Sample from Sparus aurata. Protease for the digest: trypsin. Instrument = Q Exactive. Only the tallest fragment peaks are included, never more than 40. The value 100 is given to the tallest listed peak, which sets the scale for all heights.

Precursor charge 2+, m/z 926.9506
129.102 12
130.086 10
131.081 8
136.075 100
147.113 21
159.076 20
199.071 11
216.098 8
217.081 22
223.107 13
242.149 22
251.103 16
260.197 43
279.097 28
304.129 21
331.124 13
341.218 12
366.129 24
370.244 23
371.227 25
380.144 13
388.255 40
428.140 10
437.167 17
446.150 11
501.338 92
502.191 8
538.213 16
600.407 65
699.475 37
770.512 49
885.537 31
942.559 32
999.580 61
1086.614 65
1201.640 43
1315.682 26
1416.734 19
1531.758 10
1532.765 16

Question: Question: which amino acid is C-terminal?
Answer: Residue: lysine (K).

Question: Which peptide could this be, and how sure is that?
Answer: ASYDTNDSGGN[Deamidated]AVVLQLK [almost certain, 99%]

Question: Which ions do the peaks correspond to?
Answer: 129.102: y1-H2O+ | 130.086: y1-NH3+ | 131.081: a2+ | 136.075: Imm-Y | 147.113: y1+ | 159.076: b2+ | 199.071: internal DT-H2O | 216.098: internal TN | 217.081: internal DT | 223.107: internal SY-CO | 242.149: internal LQ | 251.103: internal SY | 260.197: y2+ | 279.097: internal YD | 304.129: b3-H2O+ | 331.124: internal DTN | 341.218: internal VLQ | 366.129: internal SYD | 370.244: y3-H2O+ | 371.227: y3-NH3+ | 380.144: internal YDT | 388.255: y3+ | 437.167: b4+ | 446.150: internal DTND | 501.338: y4+ | 538.213: b5+ | 600.407: y5+ | 699.475: y6+ | 770.512: y7+ | 885.537: y8+ | 942.559: y9+ | 999.580: y10+ | 1086.614: y11+ | 1201.640: y12+ | 1315.682: y13+ | 1416.734: y14+ | 1531.758: y15+ | 1532.765: y15+ isotope

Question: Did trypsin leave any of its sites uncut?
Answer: None present.